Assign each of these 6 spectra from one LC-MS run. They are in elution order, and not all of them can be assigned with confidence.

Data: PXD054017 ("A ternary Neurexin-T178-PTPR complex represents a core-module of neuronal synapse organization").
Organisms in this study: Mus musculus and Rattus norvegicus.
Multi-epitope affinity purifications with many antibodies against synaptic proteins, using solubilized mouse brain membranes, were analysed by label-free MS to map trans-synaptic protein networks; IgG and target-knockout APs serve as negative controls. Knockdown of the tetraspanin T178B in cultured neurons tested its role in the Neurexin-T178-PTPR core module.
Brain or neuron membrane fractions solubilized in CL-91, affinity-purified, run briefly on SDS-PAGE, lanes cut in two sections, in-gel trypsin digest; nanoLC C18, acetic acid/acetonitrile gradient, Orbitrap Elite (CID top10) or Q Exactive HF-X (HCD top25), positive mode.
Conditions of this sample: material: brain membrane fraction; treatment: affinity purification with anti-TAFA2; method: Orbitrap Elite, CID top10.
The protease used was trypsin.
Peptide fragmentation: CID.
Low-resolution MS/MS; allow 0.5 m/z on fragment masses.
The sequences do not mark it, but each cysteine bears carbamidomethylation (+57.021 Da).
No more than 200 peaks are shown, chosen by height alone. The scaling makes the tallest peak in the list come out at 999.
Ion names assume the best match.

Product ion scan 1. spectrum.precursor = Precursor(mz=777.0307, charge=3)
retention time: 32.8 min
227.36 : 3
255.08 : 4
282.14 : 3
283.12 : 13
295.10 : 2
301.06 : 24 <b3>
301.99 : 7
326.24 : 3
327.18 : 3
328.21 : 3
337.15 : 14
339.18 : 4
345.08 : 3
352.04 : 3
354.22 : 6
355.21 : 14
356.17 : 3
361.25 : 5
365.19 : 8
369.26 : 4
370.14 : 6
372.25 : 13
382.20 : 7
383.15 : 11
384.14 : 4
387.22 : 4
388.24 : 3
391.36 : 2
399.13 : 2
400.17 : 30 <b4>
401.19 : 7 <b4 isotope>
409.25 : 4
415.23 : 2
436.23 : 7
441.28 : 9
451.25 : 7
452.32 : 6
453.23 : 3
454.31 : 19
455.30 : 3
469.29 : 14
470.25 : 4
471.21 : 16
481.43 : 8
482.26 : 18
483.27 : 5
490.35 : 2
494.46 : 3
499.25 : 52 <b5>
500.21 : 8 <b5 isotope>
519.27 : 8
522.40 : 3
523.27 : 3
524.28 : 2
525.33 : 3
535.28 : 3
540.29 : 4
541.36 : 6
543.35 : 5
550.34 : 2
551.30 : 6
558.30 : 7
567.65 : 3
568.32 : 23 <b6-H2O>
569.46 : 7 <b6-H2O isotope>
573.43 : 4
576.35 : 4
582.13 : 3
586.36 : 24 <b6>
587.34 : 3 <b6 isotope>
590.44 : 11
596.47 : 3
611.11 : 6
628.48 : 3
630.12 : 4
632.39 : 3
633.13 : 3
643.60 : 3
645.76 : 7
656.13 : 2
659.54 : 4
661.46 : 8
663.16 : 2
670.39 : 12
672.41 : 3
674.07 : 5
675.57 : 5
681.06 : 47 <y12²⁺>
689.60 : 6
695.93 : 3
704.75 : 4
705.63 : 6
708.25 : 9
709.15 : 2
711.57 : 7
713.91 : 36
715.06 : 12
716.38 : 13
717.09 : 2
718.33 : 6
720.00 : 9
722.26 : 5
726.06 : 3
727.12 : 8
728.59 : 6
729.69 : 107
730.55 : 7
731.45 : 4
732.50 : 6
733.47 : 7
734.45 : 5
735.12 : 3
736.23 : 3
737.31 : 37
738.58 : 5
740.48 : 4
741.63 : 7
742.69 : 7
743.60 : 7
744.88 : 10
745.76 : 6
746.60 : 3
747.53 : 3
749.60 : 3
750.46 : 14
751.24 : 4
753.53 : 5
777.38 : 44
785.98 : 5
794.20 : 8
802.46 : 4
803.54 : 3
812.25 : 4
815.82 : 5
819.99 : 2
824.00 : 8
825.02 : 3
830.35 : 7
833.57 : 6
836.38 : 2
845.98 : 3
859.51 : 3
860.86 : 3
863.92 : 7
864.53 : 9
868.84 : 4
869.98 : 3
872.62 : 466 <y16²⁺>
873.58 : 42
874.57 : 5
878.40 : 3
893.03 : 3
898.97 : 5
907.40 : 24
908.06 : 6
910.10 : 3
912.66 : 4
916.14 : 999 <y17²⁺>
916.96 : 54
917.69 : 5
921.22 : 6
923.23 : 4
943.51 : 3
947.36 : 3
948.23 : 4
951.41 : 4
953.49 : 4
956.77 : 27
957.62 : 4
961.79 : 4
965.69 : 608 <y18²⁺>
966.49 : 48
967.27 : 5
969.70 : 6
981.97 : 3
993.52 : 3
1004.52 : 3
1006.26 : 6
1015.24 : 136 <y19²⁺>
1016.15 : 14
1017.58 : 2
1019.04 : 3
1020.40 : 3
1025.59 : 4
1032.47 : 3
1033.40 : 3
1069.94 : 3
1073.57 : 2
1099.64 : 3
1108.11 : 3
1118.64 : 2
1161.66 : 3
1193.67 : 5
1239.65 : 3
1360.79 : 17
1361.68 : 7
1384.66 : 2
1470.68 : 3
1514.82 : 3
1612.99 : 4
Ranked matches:
1) N[+0.9840]GQVVSPQSAPACAENKNDVSR	70%
2) NGQ[+0.9840]VVSPQSAPACAENKNDVSR	15%
Too few site-determining ions to place the modification firmly.

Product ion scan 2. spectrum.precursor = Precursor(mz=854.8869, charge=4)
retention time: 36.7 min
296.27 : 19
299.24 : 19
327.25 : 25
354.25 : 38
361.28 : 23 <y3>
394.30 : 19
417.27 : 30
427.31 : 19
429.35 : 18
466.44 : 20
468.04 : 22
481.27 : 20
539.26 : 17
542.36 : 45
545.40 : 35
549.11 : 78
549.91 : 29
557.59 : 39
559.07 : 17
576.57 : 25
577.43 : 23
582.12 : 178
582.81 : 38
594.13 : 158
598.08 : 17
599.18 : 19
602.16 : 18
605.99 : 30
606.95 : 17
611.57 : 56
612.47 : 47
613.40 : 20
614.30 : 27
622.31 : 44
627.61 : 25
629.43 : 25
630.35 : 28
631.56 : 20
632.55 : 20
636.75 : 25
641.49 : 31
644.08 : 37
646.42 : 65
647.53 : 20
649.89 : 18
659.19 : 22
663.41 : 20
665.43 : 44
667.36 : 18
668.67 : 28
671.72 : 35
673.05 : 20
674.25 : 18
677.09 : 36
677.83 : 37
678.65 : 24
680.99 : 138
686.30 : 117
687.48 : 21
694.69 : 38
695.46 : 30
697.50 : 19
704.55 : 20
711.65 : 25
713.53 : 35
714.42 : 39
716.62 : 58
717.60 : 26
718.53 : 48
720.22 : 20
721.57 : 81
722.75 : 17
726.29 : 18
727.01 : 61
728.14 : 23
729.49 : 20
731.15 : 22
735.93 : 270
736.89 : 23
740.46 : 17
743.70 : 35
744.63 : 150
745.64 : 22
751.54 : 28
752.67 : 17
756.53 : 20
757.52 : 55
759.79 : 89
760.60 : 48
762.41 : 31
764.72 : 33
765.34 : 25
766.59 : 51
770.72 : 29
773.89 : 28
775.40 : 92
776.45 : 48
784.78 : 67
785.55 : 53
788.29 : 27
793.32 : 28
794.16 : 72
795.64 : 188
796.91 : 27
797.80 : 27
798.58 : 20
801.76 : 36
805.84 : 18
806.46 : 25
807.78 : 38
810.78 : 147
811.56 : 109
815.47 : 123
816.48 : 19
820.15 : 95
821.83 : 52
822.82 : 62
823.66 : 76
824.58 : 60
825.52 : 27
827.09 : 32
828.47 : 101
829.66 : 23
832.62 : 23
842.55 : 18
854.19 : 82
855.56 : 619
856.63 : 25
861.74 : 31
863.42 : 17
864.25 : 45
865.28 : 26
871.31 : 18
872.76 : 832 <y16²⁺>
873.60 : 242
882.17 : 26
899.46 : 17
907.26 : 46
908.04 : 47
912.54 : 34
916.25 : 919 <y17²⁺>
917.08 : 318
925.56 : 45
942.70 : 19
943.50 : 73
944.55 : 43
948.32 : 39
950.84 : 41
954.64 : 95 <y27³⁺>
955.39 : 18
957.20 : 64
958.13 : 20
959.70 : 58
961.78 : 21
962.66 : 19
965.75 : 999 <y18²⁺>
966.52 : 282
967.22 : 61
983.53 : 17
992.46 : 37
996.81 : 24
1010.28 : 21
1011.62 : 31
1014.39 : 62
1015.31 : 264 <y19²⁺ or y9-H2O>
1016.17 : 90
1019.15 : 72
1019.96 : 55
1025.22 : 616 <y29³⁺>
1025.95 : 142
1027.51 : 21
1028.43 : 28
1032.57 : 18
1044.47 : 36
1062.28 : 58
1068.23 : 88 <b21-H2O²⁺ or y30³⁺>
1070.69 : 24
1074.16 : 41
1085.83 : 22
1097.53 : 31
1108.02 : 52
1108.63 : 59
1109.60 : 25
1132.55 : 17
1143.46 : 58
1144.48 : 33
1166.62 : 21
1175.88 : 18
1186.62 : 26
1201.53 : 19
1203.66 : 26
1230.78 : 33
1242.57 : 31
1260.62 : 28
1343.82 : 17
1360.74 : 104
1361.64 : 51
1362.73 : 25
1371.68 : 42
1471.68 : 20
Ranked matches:
1) QSEPNSMDKNAGQVVSPQSAPACAEN[+0.9840]KNDVSR	25%
2) QSEPNSMDKNAGQVVSPQ[+0.9840]SAPACAENKNDVSR	15%
3) QSEPNSMDKNAGQ[+0.9840]VVSPQSAPACAENKNDVSR	15%
4) QSEPN[+0.9840]SMDKNAGQVVSPQSAPACAENKNDVSR	15%
Too few site-determining ions to place the modification firmly.

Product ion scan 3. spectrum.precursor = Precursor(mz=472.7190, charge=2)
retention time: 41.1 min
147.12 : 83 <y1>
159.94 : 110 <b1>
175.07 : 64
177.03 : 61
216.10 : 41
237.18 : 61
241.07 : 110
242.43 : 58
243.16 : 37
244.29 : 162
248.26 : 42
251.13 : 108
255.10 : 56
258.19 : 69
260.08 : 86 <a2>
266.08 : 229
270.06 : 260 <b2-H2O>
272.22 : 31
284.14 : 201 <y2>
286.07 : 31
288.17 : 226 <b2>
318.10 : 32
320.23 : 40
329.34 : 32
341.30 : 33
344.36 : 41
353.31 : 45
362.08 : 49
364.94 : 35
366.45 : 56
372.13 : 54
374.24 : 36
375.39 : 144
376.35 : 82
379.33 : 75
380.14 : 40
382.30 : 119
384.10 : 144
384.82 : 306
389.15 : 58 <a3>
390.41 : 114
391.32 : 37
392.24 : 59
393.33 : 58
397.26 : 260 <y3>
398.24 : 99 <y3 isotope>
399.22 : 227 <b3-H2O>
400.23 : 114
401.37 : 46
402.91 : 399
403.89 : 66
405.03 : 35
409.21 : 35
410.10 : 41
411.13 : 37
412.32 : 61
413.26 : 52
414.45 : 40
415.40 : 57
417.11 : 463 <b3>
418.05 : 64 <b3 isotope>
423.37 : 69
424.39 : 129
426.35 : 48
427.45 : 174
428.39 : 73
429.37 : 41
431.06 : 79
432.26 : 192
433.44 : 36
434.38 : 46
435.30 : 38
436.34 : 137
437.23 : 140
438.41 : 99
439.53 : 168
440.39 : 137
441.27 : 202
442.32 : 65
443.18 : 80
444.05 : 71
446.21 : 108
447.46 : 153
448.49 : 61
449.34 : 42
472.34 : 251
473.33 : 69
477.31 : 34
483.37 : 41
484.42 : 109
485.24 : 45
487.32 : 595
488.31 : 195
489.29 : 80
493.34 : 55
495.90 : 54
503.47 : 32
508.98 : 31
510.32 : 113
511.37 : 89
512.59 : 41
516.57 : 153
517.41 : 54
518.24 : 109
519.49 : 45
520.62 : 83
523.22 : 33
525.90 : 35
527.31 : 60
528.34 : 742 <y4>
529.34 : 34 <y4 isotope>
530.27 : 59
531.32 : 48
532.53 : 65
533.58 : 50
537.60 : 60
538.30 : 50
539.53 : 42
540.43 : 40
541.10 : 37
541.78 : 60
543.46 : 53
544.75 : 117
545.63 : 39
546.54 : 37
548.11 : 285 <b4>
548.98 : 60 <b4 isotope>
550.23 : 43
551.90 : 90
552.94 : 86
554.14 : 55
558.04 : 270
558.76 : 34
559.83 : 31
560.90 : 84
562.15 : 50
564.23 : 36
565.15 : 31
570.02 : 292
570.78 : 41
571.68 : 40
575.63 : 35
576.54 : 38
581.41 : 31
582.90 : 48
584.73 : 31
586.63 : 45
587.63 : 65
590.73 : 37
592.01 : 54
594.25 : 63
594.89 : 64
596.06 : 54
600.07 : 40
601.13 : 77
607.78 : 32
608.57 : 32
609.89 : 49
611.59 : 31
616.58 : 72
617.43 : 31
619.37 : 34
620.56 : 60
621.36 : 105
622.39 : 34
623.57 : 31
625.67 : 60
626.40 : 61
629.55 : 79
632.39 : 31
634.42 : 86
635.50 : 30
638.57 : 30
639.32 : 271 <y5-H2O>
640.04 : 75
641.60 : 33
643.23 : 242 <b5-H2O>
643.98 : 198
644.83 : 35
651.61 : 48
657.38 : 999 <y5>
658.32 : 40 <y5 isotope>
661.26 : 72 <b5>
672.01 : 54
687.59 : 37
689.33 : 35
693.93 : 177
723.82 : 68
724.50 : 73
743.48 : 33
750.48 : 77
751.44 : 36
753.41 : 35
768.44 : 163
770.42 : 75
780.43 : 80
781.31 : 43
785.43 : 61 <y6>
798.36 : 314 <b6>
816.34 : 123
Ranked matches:
1) [+27.9949]-MQEMLHK	85%
Mods: formylation on the N-terminus
Calculated mass: 943.4256 Da
Backbone bonds with an ion: 6 of 6
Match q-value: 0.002

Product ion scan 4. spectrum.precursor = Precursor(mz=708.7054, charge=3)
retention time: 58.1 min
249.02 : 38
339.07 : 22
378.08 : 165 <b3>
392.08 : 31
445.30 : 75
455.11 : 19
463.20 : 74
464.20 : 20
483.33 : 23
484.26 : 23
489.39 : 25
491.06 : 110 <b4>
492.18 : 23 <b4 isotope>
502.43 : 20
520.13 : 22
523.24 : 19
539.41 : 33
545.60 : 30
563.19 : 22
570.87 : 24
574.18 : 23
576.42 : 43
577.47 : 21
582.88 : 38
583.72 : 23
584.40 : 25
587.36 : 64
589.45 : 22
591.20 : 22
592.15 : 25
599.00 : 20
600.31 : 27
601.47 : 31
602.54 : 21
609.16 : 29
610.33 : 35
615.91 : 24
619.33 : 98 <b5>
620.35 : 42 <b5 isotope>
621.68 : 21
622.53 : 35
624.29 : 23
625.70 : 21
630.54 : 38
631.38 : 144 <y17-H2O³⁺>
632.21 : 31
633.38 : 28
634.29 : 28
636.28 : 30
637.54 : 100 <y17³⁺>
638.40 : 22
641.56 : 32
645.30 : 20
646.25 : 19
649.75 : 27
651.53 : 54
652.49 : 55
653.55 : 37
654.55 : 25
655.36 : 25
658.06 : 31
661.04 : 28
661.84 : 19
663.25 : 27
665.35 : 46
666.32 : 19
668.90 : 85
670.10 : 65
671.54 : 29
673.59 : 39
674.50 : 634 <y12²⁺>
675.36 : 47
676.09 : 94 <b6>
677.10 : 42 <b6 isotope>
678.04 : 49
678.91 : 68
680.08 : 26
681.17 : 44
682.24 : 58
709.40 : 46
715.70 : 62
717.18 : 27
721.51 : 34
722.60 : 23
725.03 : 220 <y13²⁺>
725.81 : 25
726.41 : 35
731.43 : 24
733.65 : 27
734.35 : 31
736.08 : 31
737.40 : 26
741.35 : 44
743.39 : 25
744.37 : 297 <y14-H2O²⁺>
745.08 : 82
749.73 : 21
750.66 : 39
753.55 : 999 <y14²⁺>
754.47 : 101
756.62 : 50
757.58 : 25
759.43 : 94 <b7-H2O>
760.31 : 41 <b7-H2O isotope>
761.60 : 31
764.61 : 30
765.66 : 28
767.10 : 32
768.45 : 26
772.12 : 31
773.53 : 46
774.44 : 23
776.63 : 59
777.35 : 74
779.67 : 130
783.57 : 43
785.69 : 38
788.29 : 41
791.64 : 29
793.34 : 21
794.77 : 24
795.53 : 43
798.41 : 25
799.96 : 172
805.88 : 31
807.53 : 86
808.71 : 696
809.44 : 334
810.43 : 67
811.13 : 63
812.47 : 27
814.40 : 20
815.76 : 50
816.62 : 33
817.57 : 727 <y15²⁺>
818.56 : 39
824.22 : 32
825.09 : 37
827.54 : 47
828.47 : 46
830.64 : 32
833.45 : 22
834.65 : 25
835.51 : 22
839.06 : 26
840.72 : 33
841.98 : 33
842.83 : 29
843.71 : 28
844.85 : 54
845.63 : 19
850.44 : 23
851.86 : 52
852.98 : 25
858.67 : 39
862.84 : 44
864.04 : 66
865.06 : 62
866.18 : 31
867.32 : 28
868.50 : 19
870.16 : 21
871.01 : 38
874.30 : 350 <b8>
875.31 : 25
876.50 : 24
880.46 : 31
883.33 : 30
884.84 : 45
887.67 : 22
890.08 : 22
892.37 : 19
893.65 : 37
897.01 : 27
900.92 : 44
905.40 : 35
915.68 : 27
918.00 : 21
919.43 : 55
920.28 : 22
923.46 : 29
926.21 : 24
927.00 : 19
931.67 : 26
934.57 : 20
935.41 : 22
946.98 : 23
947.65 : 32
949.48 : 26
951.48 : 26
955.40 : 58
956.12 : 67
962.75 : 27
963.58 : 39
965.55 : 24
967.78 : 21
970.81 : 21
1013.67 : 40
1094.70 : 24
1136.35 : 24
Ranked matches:
1) VDYIQGTPVSVHLQPS[+27.9949]LSR	40%
2) VDYIQGTPVSVHLQPSLS[+27.9949]R	40%
Too few site-determining ions to place the modification firmly.

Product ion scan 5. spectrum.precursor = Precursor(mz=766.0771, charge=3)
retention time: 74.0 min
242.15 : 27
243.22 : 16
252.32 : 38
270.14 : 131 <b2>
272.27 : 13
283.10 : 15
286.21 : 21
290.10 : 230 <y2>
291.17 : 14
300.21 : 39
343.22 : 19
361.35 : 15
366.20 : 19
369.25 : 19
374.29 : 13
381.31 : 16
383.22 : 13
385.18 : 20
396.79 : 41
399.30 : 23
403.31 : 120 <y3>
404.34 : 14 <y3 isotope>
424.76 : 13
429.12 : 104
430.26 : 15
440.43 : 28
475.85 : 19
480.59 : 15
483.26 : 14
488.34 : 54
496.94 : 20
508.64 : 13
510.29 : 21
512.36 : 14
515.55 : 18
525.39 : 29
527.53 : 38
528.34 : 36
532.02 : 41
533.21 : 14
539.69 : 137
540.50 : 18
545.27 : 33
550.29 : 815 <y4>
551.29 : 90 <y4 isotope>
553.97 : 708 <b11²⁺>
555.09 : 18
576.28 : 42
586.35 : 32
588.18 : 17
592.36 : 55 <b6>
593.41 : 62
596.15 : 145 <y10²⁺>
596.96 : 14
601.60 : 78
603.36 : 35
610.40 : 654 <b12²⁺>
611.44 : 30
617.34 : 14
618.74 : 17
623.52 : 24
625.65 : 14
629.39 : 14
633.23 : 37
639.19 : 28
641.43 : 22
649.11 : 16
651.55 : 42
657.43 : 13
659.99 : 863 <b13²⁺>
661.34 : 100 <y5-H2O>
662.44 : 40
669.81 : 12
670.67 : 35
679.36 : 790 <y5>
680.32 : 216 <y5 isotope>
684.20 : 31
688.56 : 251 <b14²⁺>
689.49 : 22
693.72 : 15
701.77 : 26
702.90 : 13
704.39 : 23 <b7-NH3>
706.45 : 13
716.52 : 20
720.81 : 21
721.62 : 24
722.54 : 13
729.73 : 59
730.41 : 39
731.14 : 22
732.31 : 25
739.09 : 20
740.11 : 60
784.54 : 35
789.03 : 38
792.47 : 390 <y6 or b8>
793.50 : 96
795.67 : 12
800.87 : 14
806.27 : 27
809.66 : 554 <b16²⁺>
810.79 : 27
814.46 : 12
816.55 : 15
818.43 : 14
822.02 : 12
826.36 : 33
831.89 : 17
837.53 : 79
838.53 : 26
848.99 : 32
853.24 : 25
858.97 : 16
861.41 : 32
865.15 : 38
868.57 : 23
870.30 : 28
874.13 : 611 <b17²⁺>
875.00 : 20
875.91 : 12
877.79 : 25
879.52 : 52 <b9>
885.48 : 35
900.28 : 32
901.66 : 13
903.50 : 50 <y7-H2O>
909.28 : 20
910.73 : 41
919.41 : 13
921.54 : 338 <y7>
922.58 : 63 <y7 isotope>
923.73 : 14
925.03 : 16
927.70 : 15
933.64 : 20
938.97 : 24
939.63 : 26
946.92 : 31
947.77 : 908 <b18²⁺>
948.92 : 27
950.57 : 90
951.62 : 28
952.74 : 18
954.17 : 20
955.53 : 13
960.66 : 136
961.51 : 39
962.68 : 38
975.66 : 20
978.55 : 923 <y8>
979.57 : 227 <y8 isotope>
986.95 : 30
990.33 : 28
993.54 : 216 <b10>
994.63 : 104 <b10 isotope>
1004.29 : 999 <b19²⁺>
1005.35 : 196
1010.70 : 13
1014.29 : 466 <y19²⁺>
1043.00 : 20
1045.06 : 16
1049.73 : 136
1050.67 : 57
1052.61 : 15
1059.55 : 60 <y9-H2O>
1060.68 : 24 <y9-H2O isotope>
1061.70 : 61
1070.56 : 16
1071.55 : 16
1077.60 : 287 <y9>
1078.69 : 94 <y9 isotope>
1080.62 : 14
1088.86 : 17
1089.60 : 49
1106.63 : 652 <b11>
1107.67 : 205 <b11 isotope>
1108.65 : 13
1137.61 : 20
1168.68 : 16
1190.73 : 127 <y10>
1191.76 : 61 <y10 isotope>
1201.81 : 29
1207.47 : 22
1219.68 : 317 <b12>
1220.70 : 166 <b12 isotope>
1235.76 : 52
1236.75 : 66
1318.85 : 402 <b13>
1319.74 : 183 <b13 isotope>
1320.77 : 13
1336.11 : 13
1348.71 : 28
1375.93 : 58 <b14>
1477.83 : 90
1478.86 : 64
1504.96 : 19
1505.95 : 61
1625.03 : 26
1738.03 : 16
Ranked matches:
1) [+27.9949]-KIPPGAEASNILVGELEFLDR	60%
2) K[+27.9949]IPPGAEASNILVGELEFLDR	5%
3) KIPPGAEAS[+27.9949]NILVGELEFLDR	5%
Too few site-determining ions to place the modification firmly.

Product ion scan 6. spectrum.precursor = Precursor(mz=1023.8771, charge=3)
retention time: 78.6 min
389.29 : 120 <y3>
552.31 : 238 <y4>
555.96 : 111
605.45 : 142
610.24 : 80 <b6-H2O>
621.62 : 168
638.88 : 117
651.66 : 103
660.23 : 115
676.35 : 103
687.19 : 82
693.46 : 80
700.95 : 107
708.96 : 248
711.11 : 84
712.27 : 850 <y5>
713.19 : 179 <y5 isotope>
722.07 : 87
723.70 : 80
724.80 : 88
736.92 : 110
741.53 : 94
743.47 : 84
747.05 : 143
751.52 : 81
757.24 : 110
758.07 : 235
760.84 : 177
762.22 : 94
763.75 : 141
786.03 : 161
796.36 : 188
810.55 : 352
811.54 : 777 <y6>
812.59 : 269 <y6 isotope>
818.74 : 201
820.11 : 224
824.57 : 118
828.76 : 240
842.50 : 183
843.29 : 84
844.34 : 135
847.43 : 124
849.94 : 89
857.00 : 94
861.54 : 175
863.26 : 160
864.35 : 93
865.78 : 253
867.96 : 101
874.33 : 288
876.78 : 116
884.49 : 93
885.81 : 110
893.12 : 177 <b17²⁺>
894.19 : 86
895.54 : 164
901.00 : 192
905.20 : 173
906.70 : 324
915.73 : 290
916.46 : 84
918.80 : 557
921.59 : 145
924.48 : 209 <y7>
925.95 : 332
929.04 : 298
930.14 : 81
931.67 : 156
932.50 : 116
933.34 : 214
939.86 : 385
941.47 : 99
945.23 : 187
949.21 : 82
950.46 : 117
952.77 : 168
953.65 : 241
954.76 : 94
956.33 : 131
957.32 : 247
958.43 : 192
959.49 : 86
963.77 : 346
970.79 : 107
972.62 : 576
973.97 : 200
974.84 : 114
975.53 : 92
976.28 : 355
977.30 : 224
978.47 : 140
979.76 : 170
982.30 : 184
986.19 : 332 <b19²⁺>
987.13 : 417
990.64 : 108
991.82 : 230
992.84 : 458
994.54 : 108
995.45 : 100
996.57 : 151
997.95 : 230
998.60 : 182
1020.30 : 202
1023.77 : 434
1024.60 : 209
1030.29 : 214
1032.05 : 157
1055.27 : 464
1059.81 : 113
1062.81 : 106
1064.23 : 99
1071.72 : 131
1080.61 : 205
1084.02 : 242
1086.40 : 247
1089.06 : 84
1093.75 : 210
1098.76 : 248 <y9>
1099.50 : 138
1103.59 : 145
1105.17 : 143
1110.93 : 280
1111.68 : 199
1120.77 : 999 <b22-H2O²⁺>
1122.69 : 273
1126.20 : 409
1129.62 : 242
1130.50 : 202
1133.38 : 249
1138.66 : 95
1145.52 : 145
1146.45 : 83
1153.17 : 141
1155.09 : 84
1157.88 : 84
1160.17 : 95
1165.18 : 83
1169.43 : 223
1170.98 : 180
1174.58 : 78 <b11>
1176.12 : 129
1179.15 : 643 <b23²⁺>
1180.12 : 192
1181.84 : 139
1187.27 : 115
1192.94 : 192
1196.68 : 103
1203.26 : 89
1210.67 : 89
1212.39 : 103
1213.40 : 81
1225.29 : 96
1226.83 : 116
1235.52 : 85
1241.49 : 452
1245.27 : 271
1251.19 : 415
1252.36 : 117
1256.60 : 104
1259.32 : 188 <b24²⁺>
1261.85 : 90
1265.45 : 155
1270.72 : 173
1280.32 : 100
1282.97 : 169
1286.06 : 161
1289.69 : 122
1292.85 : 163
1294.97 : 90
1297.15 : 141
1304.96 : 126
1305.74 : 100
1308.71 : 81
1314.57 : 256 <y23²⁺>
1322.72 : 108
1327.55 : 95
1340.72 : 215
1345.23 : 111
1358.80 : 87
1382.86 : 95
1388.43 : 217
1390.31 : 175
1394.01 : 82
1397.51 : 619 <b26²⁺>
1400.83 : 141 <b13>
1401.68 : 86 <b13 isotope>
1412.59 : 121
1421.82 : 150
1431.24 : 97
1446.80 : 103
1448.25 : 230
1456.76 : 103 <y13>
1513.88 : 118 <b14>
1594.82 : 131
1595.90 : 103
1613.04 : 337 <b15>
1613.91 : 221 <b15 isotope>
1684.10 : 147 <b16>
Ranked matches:
1) ASIGLWTATLCIILVATDASSLVCYITR as its M+1 isotope	90%
Mods: only the fixed ones
Calculated mass: 3067.6086 Da
Backbone bonds with an ion: 14 of 27
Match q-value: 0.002